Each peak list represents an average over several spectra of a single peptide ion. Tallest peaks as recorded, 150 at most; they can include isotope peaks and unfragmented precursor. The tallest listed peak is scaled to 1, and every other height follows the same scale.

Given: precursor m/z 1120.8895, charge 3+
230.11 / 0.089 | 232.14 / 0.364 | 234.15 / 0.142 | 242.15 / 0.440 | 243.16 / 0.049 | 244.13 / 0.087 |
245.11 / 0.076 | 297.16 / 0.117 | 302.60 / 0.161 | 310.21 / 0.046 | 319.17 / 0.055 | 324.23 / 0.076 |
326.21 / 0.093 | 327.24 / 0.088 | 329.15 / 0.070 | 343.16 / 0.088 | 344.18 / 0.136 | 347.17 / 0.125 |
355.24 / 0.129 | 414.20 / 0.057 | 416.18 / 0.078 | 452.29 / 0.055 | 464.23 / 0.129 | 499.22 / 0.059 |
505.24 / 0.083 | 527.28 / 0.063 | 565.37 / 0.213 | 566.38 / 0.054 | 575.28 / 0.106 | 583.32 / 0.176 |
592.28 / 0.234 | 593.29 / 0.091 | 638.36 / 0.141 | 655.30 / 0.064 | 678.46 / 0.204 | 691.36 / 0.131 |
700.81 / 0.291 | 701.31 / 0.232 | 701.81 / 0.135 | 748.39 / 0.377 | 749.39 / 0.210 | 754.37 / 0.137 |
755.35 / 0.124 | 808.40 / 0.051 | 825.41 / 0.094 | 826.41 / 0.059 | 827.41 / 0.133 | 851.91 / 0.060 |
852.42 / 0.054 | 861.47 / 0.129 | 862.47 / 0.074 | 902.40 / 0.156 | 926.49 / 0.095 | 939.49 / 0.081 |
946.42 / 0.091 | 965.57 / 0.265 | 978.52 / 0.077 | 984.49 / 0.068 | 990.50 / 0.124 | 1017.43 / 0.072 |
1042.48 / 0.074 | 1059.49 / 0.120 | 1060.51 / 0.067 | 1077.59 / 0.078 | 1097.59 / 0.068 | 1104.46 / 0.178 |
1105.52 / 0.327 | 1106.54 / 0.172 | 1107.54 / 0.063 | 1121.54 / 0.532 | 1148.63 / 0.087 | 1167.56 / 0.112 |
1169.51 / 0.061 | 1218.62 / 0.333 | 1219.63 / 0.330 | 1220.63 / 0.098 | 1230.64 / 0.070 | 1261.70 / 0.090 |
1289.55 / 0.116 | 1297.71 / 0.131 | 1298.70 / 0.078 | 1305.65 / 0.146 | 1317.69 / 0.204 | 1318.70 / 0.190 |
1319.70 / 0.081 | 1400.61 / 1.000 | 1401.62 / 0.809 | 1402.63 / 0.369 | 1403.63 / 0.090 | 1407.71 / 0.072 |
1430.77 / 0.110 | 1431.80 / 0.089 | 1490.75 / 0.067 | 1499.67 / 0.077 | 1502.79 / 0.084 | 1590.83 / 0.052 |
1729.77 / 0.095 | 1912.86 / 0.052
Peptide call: NSGTSEEQLLN(deam)DLSNVDLLVIDEIGVQTESK - 70%; NSGTSEEQLLNDLSN(deam)VDLLVIDEIGVQTESK - 15%
Positional isomers that this scan does not fully resolve.
From protein: Replicative helicase loader DnaC (dnaC, P0AEF0) | Residues: 148-178 | Organism: Escherichia coli
Labelled peaks for the leading candidate: 234.15 [y_2]; 329.15 [int(NVD)]; 355.24 [int(QLL)]; 416.18 [int(SNVD)]; 464.23 [y_4]; 691.36 [y_6]; 748.39 [y_7]; 749.39 [y_7 13C]; 861.47 [y_8]; 862.47 [y_8 13C]; 946.42 [b_9]; 990.50 [y_9]; 1042.48 [b_10-NH3]; 1059.49 [b_10]; 1060.51 [b_10 13C]; 1105.52 [y_10]; 1106.54 [y_10 13C]; 1107.54 [y_10 13C2]; 1218.62 [y_11]; 1219.63 [y_11 13C]; 1220.63 [y_11 13C2]; 1289.55 [b_12]; 1317.69 [y_12]; 1318.70 [y_12 13C]; 1319.70 [y_12 13C2]; 1430.77 [y_13]; 1431.80 [y_13 13C]; 1912.86 [b_18-H2O]

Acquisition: This sample is of Escherichia coli origin. Method used for fragmentation: HCD.